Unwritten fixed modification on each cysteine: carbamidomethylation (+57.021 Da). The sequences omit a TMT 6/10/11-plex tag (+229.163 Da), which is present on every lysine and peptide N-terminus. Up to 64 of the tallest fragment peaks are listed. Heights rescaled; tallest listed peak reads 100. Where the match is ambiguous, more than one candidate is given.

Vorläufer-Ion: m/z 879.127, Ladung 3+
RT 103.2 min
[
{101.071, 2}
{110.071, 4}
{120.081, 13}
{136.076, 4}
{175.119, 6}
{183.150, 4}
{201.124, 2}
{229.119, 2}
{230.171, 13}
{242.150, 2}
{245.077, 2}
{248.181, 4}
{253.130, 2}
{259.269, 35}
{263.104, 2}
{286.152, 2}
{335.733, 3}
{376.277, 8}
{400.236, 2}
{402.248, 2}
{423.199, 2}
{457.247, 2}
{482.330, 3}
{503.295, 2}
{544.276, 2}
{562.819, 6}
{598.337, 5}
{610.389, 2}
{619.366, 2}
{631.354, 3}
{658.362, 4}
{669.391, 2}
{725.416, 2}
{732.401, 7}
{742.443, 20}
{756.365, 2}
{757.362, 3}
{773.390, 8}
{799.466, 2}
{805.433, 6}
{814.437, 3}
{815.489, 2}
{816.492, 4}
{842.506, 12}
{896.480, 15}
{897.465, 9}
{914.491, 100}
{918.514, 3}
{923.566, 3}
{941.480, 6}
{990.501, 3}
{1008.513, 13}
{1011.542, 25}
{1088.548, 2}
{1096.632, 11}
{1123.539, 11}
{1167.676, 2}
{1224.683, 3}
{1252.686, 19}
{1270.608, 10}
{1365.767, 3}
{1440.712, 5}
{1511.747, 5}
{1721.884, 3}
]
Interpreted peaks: 175.119: y1 +R, 402.248: y3 +VQ, 503.295: y4 +T, 631.354: y5 +Q, 732.401: y6 +T, 1008.513: y8 +EF, 1123.539: y9 +D, 1270.608: y10 +F, 1440.712: y12 +GL, 1511.747: y13 +A, 1721.884: y15 +PI, 742.443: b4, 799.466: b5 +G, 400.236: b5²⁺, 914.491: b6 +D, 1011.542: b7 +P, 562.819: b8²⁺ +I, 598.337: b9²⁺ +A, 1252.686: b10 +G, 1365.767: b11 +L, 814.437: b13²⁺ +FD, 286.152: y2-NH3, 990.501: y8-H2O, 482.330: b2-NH3, 610.389: b3-NH3, 725.416: b4-NH3, 896.480: b6-H2O, 897.465: b6-NH3, 805.433: b13-H2O²⁺, 1224.683: a10, 201.124: int TV, 242.150: int IQ, 245.077: int DE, 263.104: int FD, 101.071: imm(Q), 120.081: imm(F), 230.171: intact tag
Suggested sequence: RIQN[Deamidated]GDPIAGLFDEFTQTVQR
Confidence in the match: firm
Close rivals: none found
Mods: deamidation on N4
Calculated monoisotopic mass: 2634.3605 Da
Share of listed intensity explained: 70%
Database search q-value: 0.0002
Measured neutral mass: 2634.359 Da

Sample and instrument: The biological material was derived from Bacillus subtilis PY79. The proteins were cleaved with trypsin. Data acquired on Orbitrap Fusion.